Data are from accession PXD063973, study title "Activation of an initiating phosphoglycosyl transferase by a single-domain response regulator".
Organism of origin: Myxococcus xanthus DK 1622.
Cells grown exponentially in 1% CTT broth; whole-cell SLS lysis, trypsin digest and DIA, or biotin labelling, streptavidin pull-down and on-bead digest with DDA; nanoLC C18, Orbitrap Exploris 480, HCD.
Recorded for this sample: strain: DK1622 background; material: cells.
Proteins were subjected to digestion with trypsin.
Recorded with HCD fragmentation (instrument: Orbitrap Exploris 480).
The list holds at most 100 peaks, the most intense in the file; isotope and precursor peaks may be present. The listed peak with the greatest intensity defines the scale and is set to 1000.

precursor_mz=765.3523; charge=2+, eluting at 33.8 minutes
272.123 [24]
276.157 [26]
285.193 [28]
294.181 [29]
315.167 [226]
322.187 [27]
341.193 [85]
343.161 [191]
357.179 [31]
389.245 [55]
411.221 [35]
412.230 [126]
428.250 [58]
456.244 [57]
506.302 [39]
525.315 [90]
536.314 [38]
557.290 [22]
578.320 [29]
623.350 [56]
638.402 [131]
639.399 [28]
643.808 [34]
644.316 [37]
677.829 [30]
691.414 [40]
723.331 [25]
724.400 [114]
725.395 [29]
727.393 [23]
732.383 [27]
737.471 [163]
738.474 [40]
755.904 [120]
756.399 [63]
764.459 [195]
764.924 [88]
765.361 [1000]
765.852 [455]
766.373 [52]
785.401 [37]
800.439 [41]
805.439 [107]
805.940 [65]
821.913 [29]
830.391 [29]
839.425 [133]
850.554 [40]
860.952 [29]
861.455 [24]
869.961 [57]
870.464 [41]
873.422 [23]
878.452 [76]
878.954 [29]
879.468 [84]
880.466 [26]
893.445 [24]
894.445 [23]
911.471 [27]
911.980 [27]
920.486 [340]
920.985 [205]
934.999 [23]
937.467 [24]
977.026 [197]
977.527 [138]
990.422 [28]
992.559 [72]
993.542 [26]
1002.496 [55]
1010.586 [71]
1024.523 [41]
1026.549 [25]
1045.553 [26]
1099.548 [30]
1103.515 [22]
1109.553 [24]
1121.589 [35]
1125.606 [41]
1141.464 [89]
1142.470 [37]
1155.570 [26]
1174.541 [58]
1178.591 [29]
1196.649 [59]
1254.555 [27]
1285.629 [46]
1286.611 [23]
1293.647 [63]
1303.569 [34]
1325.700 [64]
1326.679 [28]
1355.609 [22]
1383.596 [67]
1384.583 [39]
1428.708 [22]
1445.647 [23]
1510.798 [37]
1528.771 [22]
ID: AGDMMTQIVGDLEK and a sodium ion in place of a proton (+21.982 Da), position not fixed by the fragments (prob. 40%)
Fragment annotation: 276.157 [y2] | 389.245 [y3] | 643.808 [y11++] | 644.316 [y11++ isotope] | 1024.523 [y9] | 1141.464 [b11] | 1142.470 [b11 isotope] | 1155.570 [y10] | 1254.555 [b12] | 1286.611 [y11] | 1383.596 [b13]